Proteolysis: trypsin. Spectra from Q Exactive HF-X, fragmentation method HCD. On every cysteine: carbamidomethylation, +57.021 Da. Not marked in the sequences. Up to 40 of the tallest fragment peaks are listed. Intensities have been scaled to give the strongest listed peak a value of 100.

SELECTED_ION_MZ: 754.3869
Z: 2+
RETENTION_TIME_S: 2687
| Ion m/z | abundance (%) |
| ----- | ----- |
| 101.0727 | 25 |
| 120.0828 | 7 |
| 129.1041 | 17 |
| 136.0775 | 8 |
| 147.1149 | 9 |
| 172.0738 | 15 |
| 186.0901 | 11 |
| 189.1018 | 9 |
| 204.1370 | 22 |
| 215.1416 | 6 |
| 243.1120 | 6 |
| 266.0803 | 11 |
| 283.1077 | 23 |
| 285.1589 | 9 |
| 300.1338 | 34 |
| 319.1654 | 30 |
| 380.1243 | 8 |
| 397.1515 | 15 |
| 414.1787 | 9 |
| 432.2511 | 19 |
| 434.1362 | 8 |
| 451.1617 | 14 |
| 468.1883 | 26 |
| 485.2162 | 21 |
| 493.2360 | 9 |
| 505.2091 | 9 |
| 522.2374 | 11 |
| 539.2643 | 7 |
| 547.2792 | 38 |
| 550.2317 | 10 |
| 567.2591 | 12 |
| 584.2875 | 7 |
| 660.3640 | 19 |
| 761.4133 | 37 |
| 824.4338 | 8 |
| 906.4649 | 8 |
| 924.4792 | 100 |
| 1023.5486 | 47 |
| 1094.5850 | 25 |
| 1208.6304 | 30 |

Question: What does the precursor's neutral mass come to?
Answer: M = (m/z − 1.00728) × 2 = 1506.759 Da.

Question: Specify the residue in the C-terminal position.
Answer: Lysine, written K.

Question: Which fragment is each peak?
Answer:
147.1149 → y1
204.1370 → y2
319.1654 → y3
432.2511 → y4
547.2792 → y5
660.3640 → y6
761.4133 → y7
924.4792 → y8
1023.5486 → y9
1094.5850 → y10
1208.6304 → y11
172.0738 → b2
300.1338 → b3
414.1787 → b4
485.2162 → b5
584.2875 → b6
129.1041 → y1-H2O
906.4649 → y8-H2O
283.1077 → b3-NH3
397.1515 → b4-NH3
468.1883 → b5-NH3
567.2591 → b6-NH3
186.0901 → int. GQ
215.1416 → int. TI
243.1120 → int. QN
285.1589 → int. NAV
493.2360 → int. YTID
101.0727 → imm(Q)
136.0775 → imm(Y)

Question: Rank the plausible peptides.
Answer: NGQNAVYTIDIDGK [0.99]

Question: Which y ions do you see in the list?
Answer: y1, y2, y3, y4, y5, y6, y7, y8, y9, y10 and y11.